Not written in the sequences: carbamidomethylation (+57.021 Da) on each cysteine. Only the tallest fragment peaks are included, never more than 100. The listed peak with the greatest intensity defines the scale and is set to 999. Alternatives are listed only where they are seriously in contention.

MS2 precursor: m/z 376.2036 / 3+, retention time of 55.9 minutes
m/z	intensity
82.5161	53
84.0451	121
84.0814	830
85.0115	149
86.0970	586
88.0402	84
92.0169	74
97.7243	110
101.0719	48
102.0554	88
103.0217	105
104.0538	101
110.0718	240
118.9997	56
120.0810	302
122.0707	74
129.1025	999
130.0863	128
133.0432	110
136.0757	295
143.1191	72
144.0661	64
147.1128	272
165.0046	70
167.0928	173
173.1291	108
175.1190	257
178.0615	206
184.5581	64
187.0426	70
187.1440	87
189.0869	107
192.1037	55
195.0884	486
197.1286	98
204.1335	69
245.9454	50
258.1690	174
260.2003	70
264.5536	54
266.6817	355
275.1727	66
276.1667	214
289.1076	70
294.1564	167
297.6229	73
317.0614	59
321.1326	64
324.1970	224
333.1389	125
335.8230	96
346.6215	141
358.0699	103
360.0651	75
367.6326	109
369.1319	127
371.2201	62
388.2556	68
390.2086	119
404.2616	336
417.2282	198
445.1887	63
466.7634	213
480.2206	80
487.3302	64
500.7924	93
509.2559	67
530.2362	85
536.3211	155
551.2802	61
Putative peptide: GHVADDKKTR
Match probability: 99%
Modifications: none
Formula: C46H79N17O16
Calculated mass: 1125.5891 Da
Precursor error: -0.1 ppm
Organism: Staphylococcus aureus
Order taken from the database: G1-H2, A4-D5
Ion assignments:
immonium K-NH3: 84.0814
immonium D: 88.0402
immonium H: 110.0718
a(2): 167.0928
y(1): 175.1190
b(2): 195.0884
y(4)-NH3++: 258.1690
y(4)++: 266.6817
y(2): 276.1667
b(3): 294.1564
y(5)++: 324.1970
y(3): 404.2616
y(7)++: 417.2282
y(8)++: 466.7634
b(5): 480.2206

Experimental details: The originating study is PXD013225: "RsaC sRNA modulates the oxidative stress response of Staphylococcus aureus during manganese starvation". Origin (species): Staphylococcus aureus. The digesting enzyme was trypsin.